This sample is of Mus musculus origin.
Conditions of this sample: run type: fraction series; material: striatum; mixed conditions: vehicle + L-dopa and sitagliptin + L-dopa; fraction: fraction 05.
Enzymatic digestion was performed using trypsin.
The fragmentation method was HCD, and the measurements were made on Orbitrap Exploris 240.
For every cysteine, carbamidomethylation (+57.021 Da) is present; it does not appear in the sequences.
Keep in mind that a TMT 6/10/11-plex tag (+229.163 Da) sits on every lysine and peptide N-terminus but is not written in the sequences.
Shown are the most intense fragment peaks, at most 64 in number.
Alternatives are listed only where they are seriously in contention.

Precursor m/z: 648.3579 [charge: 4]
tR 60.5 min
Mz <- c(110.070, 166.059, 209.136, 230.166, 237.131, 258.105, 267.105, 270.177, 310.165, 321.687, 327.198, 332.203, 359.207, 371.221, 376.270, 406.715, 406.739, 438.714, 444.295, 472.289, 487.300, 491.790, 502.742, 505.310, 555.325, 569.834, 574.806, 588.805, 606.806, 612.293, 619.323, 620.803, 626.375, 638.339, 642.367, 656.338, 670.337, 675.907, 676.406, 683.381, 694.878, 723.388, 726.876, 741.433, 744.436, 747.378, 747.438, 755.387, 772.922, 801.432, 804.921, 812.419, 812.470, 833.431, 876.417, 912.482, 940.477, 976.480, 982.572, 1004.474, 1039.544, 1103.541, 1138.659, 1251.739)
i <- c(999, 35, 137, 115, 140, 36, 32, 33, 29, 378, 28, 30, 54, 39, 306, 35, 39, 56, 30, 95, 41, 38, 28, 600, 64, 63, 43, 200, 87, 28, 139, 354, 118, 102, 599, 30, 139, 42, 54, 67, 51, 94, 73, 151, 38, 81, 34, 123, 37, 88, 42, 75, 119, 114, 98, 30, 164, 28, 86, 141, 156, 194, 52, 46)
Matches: {"ELM[Oxidation]QEQVHVLGVGLAVHEK": "confident, 99%"}
Elemental formula: C109[13C]8H194N28[15N]2O33S; Error: -12.7 ppm; Explained intensity: 87%; Backbone bonds with an ion: 18 of 18; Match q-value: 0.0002; Protein's organism: Mus musculus; Order not fixed by the main ion series: none
Peaks accounted for: 110.070 imm H | 209.136 internal VH-CO | 230.166 intact tag | 237.131 internal VH | 258.105 internal QE | 267.105 internal HE | 270.177 internal VLG | 321.687 y3++ | 327.198 internal LGVG | 359.207 b1 | 371.221 y4++ | 376.270 y1 | 406.739 y5++ | 444.295 a2 | 472.289 b2 | 487.300 y2-H2O | 491.790 y7++ | 505.310 y2 | 555.325 b3-CH4SO | 569.834 y9++ | 612.293 b8-NH3++ | 619.323 b3 | 620.803 b8++ | 626.375 y10++ | 642.367 y3 | 670.337 b9++ | 675.907 y11++ | 676.406 y11++ isotope | 683.381 b4-CH4SO | 726.876 b10++ | 741.433 y4 | 744.436 y12++ | 747.378 b4 | 755.387 b11++ | 804.921 b12++ | 812.419 b5-CH4SO | 812.470 y5 | 833.431 b13++ | 876.417 b5 | 940.477 b6-CH4SO | 976.480 a6 | 982.572 y7 | 1004.474 b6 | 1039.544 b7-CH4SO | 1103.541 b7 | 1138.659 y9 | 1251.739 y10